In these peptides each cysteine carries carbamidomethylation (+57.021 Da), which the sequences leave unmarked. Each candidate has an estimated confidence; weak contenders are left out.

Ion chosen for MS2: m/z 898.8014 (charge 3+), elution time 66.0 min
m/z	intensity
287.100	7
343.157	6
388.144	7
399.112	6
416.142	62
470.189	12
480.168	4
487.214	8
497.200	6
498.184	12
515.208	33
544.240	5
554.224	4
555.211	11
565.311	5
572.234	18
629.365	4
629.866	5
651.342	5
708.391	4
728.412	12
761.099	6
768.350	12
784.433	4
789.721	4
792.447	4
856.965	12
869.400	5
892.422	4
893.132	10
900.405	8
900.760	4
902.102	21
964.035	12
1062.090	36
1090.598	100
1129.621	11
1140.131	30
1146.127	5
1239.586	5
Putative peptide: DGNEVGPVTIEQPTKPGDTTVTAVLR
Match confidence: 90%
Also possible: nothing close
PTMs: none
Chemical formula: C115H192N32O42
Monoisotopic mass: 2693.3872 Da
Mass error: -1.8 ppm
Matched intensity: 84%
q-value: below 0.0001
Protein match: Ig-like domain-containing protein (EDS130_LOCUS21948, A0A814RWQ2)
Position in protein: 3293-3318
Order not shown by the fragments: D1-N3, P7-V8, P13-T14, P16-R26
Matched peaks: {"b3": 287.100, "a4": 388.144, "b4-NH3": 399.112, "b4": 416.142, "a5": 487.214, "b5-H2O": 497.200, "b5-NH3": 498.184, "b5": 515.208, "a6": 544.240, "b6-H2O": 554.224, "b6-NH3": 555.211, "y11^2": 565.311, "b6": 572.234, "y12^2": 629.365, "y12^2 M+1": 629.866, "y14^2": 728.412, "b8": 768.350, "y15^2": 792.447, "y16^2": 856.965, "b9": 869.400, "parent-NH3^3": 893.132, "y18^2": 964.035, "y20^2": 1062.090, "y21^2": 1090.598, "y11": 1129.621, "y22^2": 1140.131, "b12": 1239.586}

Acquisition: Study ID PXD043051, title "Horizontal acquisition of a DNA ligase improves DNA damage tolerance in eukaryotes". Source organism: Adineta vaga. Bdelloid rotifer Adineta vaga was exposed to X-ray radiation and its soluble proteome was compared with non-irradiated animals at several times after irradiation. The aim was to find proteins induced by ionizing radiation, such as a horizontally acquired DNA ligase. The sample: material: whole animal soluble protein extract. Protease used: trypsin. MS instrument: timsTOF Pro.